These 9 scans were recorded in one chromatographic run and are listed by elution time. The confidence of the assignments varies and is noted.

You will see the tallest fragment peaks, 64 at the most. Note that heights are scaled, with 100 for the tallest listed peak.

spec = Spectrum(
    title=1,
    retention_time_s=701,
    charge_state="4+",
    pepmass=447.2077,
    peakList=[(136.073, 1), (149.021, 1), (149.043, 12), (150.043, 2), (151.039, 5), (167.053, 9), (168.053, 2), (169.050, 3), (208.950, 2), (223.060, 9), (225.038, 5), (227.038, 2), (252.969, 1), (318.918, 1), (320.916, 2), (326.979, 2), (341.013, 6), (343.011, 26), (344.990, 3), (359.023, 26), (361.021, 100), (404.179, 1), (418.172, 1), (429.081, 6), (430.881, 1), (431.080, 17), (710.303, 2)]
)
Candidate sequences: {"YRDTTSESSNHYVAR": 0.60}
Assigned peaks: 418.172 (b3-NH3+) | 136.073 (imm. Y)

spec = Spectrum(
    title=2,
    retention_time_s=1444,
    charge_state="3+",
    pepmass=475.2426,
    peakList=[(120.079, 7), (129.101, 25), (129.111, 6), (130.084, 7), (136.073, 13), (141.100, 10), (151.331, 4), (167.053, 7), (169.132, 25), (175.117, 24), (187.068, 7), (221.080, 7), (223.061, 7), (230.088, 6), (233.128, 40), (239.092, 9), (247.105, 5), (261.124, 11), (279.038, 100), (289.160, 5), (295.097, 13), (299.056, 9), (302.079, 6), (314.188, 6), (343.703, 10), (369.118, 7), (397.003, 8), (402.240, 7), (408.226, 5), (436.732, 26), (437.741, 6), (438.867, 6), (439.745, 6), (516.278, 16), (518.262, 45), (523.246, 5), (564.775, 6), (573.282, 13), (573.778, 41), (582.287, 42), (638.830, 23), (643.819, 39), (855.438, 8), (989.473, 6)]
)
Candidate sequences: {"M[+15.9949]LQYGEQNIRR": 0.99}
Assigned peaks: 175.117 (y1+) | 343.703 (y5++) | 408.226 (y6++) | 436.732 (y7++) | 518.262 (y8++) | 582.287 (y9++) | 638.830 (y10++) | 261.124 (b2+) | 314.188 (y2-NH3+) | 855.438 (y7-NH3+) | 573.282 (y9-H2O++) | 573.778 (y9-NH3++) | 233.128 (a2+) | 129.111 (imm. R) | 136.073 (imm. Y)

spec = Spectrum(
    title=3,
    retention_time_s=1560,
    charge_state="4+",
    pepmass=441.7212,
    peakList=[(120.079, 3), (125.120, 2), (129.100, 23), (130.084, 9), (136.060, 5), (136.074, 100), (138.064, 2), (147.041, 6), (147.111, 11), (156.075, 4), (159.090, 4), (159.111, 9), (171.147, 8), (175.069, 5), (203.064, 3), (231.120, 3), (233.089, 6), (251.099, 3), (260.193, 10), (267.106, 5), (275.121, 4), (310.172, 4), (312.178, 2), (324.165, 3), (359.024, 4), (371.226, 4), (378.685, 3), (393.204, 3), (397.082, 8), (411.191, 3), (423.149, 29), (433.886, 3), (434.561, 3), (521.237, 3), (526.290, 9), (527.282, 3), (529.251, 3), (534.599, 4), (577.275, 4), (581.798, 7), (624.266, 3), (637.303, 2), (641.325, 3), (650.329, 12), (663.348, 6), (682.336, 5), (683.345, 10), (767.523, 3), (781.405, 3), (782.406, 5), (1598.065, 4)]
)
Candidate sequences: {"YDSVHGQWKHHELK": 0.90}
Assigned peaks: 147.111 (y1+) | 260.193 (y2+) | 526.290 (y4+) | 663.348 (y5+) | 581.798 (y9++) | 650.329 (y10++) | 433.886 (y10+++) | 129.100 (y1-H2O+) | 130.084 (y1-NH3+) | 371.226 (y3-H2O+) | 641.325 (y10-H2O++) | 251.099 (a2+) | 175.069 (DS-CO internal) | 203.064 (DS internal) | 267.106 (HE internal) | 275.121 (HH internal) | 136.074 (imm. Y) | 159.090 (imm. W)

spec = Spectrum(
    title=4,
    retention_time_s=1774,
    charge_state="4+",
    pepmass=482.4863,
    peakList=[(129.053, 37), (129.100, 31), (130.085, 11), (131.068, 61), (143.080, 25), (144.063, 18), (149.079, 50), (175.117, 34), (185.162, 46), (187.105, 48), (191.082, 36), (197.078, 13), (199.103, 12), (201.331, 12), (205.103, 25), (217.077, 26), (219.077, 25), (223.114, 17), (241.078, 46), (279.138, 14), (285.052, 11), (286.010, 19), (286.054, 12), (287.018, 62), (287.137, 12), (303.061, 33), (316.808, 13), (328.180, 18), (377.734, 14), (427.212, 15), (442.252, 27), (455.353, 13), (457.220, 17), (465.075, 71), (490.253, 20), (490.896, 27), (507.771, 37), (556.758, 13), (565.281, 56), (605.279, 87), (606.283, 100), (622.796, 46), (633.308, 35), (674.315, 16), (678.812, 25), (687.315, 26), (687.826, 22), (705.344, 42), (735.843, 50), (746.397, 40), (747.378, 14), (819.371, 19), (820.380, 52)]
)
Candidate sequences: {"VLDEPEDDMETRPKPR": 0.99}
Assigned peaks: 175.117 (y1+) | 377.734 (y6++) | 442.252 (y7++) | 507.771 (y8++) | 565.281 (y9++) | 622.796 (y10++) | 687.315 (y11++) | 735.843 (y12++) | 490.896 (y12+++) | 328.180 (b3+) | 457.220 (b4+) | 678.812 (y11-NH3++) | 819.371 (b14-H2O++) | 185.162 (a2+)

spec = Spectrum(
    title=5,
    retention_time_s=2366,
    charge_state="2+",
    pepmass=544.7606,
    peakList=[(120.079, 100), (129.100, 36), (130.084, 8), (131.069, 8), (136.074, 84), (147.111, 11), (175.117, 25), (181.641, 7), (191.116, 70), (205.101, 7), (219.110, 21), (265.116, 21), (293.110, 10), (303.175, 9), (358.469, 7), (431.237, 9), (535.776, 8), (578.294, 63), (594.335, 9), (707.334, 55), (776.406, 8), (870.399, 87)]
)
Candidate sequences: {"AFYEFQQR": 0.99}
Assigned peaks: 175.117 (y1+) | 303.175 (y2+) | 431.237 (y3+) | 578.294 (y4+) | 707.334 (y5+) | 870.399 (y6+) | 219.110 (b2+) | 191.116 (a2+) | 265.116 (YE-CO internal) | 293.110 (YE internal) | 120.079 (imm. F) | 136.074 (imm. Y)

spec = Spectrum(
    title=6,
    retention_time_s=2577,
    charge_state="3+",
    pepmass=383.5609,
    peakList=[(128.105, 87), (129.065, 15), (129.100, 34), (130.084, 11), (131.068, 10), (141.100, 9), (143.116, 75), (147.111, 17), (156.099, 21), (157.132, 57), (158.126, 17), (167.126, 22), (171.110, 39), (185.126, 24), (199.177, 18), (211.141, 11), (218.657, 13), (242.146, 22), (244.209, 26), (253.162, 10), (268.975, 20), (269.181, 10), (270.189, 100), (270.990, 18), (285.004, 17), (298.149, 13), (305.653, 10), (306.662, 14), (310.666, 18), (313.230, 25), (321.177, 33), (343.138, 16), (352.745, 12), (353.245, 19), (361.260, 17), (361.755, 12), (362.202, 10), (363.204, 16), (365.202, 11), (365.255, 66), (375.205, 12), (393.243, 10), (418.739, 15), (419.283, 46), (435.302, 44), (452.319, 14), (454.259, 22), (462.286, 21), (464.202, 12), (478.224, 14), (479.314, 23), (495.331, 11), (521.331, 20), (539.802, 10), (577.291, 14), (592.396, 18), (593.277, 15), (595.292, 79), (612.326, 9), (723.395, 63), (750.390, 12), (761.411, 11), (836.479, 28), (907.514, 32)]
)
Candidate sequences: {"AGIALSDKFVK": 0.90}
Assigned peaks: 147.111 (y1+) | 393.243 (y3+) | 521.331 (y4+) | 723.395 (y6+) | 362.202 (y6++) | 836.479 (y7+) | 418.739 (y7++) | 907.514 (y8+) | 454.259 (y8++) | 129.065 (b2+) | 242.146 (b3+) | 129.100 (y1-H2O+) | 130.084 (y1-NH3+)

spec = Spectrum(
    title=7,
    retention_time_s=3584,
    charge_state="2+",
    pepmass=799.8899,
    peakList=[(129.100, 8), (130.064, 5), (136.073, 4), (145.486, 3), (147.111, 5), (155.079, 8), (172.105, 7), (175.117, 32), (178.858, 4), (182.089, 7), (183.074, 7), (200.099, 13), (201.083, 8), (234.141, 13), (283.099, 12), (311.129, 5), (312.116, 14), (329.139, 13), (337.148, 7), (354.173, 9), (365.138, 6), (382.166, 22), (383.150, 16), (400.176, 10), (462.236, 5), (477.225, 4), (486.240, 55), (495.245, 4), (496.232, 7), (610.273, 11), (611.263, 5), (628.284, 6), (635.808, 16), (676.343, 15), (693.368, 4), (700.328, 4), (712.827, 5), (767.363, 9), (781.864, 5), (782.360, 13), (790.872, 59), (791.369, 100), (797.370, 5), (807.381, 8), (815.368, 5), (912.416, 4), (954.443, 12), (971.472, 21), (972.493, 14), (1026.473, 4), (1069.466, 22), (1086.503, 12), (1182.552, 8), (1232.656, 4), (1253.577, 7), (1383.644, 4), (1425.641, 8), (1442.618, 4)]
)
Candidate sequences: {"QAEAIDFMGASFRR": 0.90}
Assigned peaks: 175.117 (y1+) | 693.368 (y6+) | 971.472 (y8+) | 486.240 (y8++) | 1086.503 (y9+) | 635.808 (y11++) | 700.328 (y12++) | 200.099 (b2+) | 329.139 (b3+) | 400.176 (b4+) | 628.284 (b6+) | 712.827 (b13++) | 676.343 (y6-NH3+) | 807.381 (y7-NH3+) | 954.443 (y8-NH3+) | 1069.466 (y9-NH3+) | 1182.552 (y10-NH3+) | 182.089 (b2-H2O+) | 183.074 (b2-NH3+) | 311.129 (b3-H2O+) | 312.116 (b3-NH3+) | 382.166 (b4-H2O+) | 383.150 (b4-NH3+) | 495.245 (b5-H2O+) | 496.232 (b5-NH3+) | 610.273 (b6-H2O+) | 611.263 (b6-NH3+) | 172.105 (a2+) | 790.872 (p-H2O++) | 791.369 (p-NH3++) | 201.083 (AE internal) | 462.236 (ASFR internal)

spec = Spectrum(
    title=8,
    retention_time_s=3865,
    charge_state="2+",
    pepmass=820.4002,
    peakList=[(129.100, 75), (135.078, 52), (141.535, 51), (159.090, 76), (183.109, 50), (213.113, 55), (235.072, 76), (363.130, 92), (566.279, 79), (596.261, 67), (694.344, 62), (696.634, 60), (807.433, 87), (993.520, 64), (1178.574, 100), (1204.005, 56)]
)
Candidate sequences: {"SM[+15.9949]QVANWLQSQGFK": 0.90}
Assigned peaks: 566.279 (y5+) | 694.344 (y6+) | 807.433 (y7+) | 993.520 (y8+) | 1178.574 (y10+) | 235.072 (b2+) | 363.130 (b3+) | 129.100 (y1-H2O+) | 159.090 (imm. W)

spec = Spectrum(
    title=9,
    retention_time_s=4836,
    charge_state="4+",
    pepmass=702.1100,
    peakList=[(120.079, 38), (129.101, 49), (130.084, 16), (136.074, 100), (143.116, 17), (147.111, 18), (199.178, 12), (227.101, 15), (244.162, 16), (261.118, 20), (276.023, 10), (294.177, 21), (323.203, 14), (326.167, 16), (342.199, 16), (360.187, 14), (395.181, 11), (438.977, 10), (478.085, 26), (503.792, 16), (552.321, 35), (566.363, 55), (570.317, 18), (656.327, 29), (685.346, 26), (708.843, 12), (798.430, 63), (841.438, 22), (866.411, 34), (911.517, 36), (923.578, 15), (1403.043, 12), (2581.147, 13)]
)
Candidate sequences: {"LRVDGDGKPYVTDNSNYIIDLYFK": 0.90}
Assigned peaks: 147.111 (y1+) | 294.177 (y2+) | 570.317 (y4+) | 685.346 (y5+) | 798.430 (y6+) | 911.517 (y7+) | 656.327 (b6+) | 841.438 (b8+) | 708.843 (b13++) | 866.411 (b16++) | 129.101 (y1-H2O+) | 130.084 (y1-NH3+) | 261.118 (PY internal) | 342.199 (IID internal) | 360.187 (PYV internal) | 120.079 (imm. F) | 136.074 (imm. Y)

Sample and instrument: The sample originates from Arabidopsis thaliana. Proteins were subjected to digestion with trypsin. MS/MS on Orbitrap Exploris 480, fragmentation by HCD.